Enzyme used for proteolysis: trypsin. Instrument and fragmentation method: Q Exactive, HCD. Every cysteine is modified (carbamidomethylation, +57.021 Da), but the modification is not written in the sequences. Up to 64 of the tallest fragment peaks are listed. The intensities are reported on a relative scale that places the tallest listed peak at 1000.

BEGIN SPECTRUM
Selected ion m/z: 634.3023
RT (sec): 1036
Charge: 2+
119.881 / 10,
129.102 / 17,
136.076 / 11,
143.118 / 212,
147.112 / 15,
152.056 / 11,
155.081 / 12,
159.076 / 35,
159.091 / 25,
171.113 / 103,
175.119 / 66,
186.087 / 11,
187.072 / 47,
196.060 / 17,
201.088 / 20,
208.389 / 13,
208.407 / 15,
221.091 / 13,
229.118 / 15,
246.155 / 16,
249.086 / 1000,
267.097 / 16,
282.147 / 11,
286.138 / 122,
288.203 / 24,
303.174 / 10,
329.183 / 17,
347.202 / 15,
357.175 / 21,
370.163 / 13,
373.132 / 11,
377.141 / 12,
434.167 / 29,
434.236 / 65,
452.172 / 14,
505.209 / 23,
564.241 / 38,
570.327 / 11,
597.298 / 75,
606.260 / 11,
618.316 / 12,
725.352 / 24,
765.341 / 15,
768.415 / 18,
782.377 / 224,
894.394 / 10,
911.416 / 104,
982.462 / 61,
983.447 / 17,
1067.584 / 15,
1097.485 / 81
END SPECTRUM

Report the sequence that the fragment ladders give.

Precursor m/z 634.3023, charge 2+, neutral mass 1266.590 Da.

y ions, from the C-terminus, starting at water plus a proton (19.018):
y1 175.119: +156.101 = R
y2 246.155: +71.036 = A
y3 347.202: +101.047 = T
y4 434.236: +87.034 = S
y5 597.298: +163.062 = Y
y6 725.352: +128.054 = Q
y7 782.377: +57.025 = G
y8 911.416: +129.039 = E
y9 982.462: +71.046 = A
y10 1097.485: +115.023 = D
The last y ion falls 170.11 short of MH+, which corresponds to a gap that fits A + V, or G + L/I (order open)

Series: b; read from: N-terminus; start: a proton (1.007):
b2 171.113: +170.106 = a gap that fits A + V, or G + L/I (order open)
b3 286.138: +115.025 = D
b4 357.175: +71.037 = A

Sequence with mass gaps: <gap 170.106>DAEGQYSTAR.

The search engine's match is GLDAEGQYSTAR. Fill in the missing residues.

The gap of 170.106 is GL, calculated 170.106.
Whole peptide: calculated 1266.584 Da, measured 1266.590.

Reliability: very high, 99%
Identified fragments:
| m/z | ion |
|---|---|
| 175.12 | y1 |
| 246.16 | y2 |
| 347.20 | y3 |
| 434.24 | y4 |
| 597.30 | y5 |
| 725.35 | y6 |
| 782.38 | y7 |
| 911.42 | y8 |
| 982.46 | y9 |
| 1097.49 | y10 |
| 171.11 | b2 |
| 286.14 | b3 |
| 357.18 | b4 |
| 765.34 | y7-NH3 |
| 894.39 | y8-NH3 |
| 143.12 | a2 |
| 329.18 | a4 |
| 159.08 | int DA-CO |
| 186.09 | int GQ |
| 187.07 | int DA |
| 201.09 | int AE |
| 229.12 | int LD |
| 373.13 | int DAEG |
| 136.08 | imm Y |